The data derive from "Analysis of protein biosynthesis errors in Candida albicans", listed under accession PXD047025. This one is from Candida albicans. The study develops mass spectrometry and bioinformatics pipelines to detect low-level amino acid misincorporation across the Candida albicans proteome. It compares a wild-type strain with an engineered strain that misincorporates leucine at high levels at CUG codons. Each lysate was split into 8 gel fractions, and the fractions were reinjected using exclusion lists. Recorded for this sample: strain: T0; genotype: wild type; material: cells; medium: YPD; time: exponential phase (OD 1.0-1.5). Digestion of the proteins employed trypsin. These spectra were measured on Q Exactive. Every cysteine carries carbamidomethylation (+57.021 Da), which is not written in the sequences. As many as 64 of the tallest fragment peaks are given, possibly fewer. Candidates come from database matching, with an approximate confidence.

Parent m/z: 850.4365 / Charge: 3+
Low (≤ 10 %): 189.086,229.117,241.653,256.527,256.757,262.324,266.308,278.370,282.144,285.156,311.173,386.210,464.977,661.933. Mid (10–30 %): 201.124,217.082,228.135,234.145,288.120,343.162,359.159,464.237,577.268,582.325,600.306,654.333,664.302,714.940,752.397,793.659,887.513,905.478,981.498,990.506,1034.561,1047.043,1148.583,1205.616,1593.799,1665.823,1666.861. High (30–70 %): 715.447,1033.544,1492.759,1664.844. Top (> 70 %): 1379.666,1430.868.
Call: AVSEALNTVATLSSGN[+0.9840]GAKIEATESK (confidence 90%)
Mods: deamidation on N16; Precursor mass error: +0.3 ppm; Backbone bonds with an ion: 10 of 25; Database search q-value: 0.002; From protein: Transcriptional regulator HMO1 (HMO1, Q59PR9); Species: Candida albicans
Fragment ions: 234.145 is y2, 288.120 is int SEA, 464.237 is y4, 905.478 is y8, 981.498 is y20-NH3²⁺, 1033.544 is y10, 1148.583 is y11, 1205.616 is y12, 1379.666 is y14, 1492.759 is y15, 1593.799 is y16, 1664.844 is y17